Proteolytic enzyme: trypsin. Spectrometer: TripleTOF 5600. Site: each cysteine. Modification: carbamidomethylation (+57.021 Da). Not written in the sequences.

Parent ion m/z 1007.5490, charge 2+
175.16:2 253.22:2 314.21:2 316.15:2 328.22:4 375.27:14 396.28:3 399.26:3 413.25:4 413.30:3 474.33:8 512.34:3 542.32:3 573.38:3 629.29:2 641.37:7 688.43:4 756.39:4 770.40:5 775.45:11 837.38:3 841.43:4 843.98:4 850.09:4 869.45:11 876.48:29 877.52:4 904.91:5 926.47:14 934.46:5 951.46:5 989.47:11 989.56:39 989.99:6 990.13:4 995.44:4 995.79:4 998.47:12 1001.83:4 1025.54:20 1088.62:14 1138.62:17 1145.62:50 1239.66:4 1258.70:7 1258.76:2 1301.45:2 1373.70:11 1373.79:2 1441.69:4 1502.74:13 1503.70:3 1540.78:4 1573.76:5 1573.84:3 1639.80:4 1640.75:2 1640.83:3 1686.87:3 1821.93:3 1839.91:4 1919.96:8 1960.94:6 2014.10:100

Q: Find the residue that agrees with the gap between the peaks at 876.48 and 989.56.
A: Observed difference: 113.08. Matching residue: leucine or isoleucine (L/I). Residue mass: 113.08.

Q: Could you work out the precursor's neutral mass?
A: With 1.00728 as the proton mass, (m/z − 1.00728) × 2 = 2013.083 Da.

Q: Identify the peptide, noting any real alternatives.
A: VDIIAEDLGVITSDVVSLR (0.90)

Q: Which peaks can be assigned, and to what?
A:
  314.21 int(VIT)
  399.26 int(VVSL)
  573.38 y5
  756.39 b7
  843.98 y16^2
  869.45 b8
  876.48 y8
  926.47 b9
  989.56 y9
  1025.54 b10
  1088.62 y10
  1138.62 b11
  1258.76 y12
  1373.79 y13
  1573.84 y15
  2014.10 prec

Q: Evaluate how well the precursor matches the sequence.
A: Referenced to the computed m/z of 1007.5570, the error is -7.9 ppm.